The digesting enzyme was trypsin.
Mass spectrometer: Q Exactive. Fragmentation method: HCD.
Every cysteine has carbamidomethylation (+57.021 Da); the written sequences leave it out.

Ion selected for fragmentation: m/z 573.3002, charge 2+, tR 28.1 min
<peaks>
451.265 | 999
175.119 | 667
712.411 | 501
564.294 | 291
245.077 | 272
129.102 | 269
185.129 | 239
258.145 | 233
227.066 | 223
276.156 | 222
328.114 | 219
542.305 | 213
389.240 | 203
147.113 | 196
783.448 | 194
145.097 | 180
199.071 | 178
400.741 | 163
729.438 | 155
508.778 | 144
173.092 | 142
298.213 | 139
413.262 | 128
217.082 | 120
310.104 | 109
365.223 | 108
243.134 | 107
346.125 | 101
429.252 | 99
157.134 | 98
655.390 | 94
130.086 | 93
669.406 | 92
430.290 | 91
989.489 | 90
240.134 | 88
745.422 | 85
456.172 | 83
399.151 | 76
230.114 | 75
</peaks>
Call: EDTAGLEVRR (99%)
Calculated monoisotopic mass: 1144.5836 Da
Backbone bonds with an ion: 6 of 9
Precursor neutral mass: 1144.586 Da
Identified fragments: 175.119 [y1], 430.290 [y3], 729.438 [y6], 365.223 [y6^2], 400.741 [y7^2], 451.265 [y8^2], 508.778 [y9^2], 245.077 [b2], 346.125 [b3], 413.262 [y3-NH3], 542.305 [y4-NH3], 655.390 [y5-NH3], 712.411 [y6-NH3], 783.448 [y7-NH3], 227.066 [b2-H2O], 328.114 [b3-H2O], 399.151 [b4-H2O], 456.172 [b5-H2O], 217.082 [a2], 564.294 [precursor-H2O^2], 145.097 [internal-TA-CO], 173.092 [internal-TA], 230.114 [internal-TAG], 243.134 [internal-LE]